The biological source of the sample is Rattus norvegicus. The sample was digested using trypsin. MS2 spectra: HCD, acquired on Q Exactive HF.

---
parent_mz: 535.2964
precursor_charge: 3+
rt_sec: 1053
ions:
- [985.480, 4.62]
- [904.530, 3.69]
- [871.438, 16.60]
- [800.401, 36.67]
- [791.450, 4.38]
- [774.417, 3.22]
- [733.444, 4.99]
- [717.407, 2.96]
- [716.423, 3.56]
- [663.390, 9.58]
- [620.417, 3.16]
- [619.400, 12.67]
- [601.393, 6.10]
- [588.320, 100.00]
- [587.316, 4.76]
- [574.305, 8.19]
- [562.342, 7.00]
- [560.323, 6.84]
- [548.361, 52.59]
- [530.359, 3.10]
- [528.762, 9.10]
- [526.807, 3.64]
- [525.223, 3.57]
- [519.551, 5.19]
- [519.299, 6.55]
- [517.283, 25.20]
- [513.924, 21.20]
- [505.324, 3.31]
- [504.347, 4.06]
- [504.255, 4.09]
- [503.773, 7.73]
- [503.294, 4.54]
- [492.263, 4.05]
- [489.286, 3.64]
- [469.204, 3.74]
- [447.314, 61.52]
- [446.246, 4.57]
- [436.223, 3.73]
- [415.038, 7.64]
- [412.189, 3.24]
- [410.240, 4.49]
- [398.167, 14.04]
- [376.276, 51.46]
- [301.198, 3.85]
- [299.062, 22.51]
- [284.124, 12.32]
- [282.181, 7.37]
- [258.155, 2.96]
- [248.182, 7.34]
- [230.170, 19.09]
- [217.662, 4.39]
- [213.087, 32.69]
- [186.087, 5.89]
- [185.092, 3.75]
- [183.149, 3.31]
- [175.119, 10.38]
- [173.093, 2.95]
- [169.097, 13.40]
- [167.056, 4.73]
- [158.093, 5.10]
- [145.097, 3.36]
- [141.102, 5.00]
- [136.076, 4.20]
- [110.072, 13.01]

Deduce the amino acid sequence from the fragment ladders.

A neutral mass of 1602.867 Da follows from the precursor at m/z 535.2964 with charge 3+.

The y ions, taken from the C-terminus, build up from water plus a proton (19.018):
y1 376.276: +357.258 = K(+229.16)
y2 447.314: +71.038 = A
y3 548.361: +101.047 = T
y4 619.400: +71.039 = A
y5 733.444: +114.044 = N
End of the y ladder to MH+: 870.43 = a gap, left open

b series read N-terminus first; origin at a proton (1.007):
b2 446.246: +445.239 = perhaps D + T, or E + S, after taking off the terminal +229.16 (order unknown)
b3 517.283: +71.037 = A
b4 588.320: +71.037 = A
b6 800.401: +212.081 = perhaps D + P (order unknown)
b7 871.438: +71.037 = A
b8 985.480: +114.042 = N

Together the steps give <445.239>AA<212.081>ANATAK[TMT6plex], with each open stretch written as its mass.

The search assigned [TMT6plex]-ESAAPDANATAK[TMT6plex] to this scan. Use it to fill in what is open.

[TMT6plex]-ES weighs 445.238, for the gap of 445.239.
PD weighs 212.080, for the gap of 212.081.
Total: 1602.862 Da calculated, 1602.867 Da from the precursor.

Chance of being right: 99%
Ions assigned:
mz,ion
376.276,y1
447.314,y2
548.361,y3
619.400,y4
733.444,y5
446.246,b2
517.283,b3
588.320,b4
800.401,b6
871.438,b7
985.480,b8
601.393,y4-H2O
301.198,y4-H2O 2+
716.423,y5-NH3
489.286,a3
560.323,a4
141.102,int(AP-CO)
145.097,int(AT-CO)
158.093,int(AN-CO)
169.097,int(AP)
173.093,int(AT)
185.092,int(PD-CO)
186.087,int(AN)
213.087,int(PD)
284.124,int(APD)
398.167,int(PDAN)
469.204,int(PDANA)
230.170,whole tag